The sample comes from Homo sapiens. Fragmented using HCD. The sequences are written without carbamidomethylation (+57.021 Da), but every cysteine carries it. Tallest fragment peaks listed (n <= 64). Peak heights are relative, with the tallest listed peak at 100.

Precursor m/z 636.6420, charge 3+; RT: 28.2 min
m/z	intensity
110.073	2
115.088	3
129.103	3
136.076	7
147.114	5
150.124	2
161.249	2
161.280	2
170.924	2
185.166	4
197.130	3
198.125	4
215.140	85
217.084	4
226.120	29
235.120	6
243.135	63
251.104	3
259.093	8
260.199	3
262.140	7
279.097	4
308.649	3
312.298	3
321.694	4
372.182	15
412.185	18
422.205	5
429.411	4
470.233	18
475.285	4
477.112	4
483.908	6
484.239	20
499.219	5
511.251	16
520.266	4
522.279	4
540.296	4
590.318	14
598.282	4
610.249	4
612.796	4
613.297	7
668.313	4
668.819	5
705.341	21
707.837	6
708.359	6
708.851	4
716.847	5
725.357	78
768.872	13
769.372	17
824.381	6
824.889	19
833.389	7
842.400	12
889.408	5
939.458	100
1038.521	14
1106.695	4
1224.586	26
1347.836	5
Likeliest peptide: LEESPQGEVPHDSLQDK
P(correct): 99%
Molecular formula: C80H126N22O32; Calculated monoisotopic mass: 1906.8908 Da; Precursor error: +7.0 ppm; Explained intensity: 82%; Taxon: Homo sapiens; Observed mass: 1906.904 Da; Residues whose order the peaks leave open: L1-E2, P5-Q6, G7-E8, S13-Q15
Peaks accounted for: 110.073 [immonium H]; 129.103 [y1-H2O]; 147.114 [y1]; 197.130 [internal VP]; 198.125 [internal PQ-CO]; 215.140 [a2]; 217.084 [internal ES]; 226.120 [internal PQ]; 235.120 [internal PH]; 243.135 [b2]; 259.093 [internal EE]; 262.140 [y2]; 372.182 [b3]; 412.185 [internal PQGE]; 470.233 [y8++]; 511.251 [y9-NH3++]; 590.318 [y5]; 612.796 [y11++]; 668.313 [y12-NH3++]; 668.819 [y12-NH3++ iso1]; 705.341 [y6]; 716.847 [y13-NH3++]; 725.357 [y13++]; 768.872 [y14++]; 769.372 [y14++ iso1]; 824.381 [y7-H2O]; 824.889 [y15-NH3++]; 833.389 [y15++]; 842.400 [y7]; 889.408 [y16-NH3++]; 939.458 [y8]; 1038.521 [y9]; 1224.586 [y11]